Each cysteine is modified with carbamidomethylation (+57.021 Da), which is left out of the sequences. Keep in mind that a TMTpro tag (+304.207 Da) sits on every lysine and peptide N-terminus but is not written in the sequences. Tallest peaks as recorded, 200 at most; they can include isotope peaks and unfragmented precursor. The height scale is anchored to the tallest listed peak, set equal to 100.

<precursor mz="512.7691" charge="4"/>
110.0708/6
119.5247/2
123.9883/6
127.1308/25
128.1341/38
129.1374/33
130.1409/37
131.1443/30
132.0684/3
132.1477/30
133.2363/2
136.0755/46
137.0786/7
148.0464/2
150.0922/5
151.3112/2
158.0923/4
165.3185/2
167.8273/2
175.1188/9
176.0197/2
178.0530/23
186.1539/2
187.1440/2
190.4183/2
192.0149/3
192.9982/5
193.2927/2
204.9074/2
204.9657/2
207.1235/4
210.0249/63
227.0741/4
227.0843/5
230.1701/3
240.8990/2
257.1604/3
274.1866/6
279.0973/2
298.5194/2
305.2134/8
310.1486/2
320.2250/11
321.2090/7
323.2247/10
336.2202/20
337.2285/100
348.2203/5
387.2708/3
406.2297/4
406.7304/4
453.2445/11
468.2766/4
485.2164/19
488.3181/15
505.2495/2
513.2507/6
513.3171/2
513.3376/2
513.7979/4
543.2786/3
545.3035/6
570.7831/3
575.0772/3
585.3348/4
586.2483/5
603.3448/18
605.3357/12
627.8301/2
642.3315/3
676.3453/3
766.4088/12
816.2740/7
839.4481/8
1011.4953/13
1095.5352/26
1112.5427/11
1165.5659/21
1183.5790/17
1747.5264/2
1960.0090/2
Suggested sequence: YHPHGDTAVYDTIVR (confidence 0.99)
Modifications: only the fixed ones | Precursor error: +1.2 ppm | Explained intensity: 50% | Bond coverage: 12 of 14 | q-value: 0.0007 | Measured neutral mass: 2047.047 Da | Residues the ladder does not order: P3-H4, G5-D6
Assigned peaks: immonium Y 136.0755 | reporter ion 128.1341 | reporter ion 130.1409 | reporter ion 129.1374 | reporter ion 131.1443 | reporter ion 132.1477 | reporter ion 127.1308 | b8-H2O 1165.5659 | y5 603.3448 | b8 1183.5790 | y4 488.3181 | b6 1011.4953 | y6 766.4088 | b2 605.3357 | b7 1112.5427 | y1 175.1188 | b4 839.4481 | whole tag 305.2134 | immonium Y isotope 137.0786 | immonium H 110.0708 | y2 274.1866 | y1-NH3 158.0923 | y5-H2O 585.3348 | b1 468.2766 | y2-NH3 257.1604 | y3 387.2708

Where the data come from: Proteins were cut into peptides with trypsin. Instrument | Orbitrap Exploris 480. Fragments with a clear isotope pattern were recalculated as singly charged ions.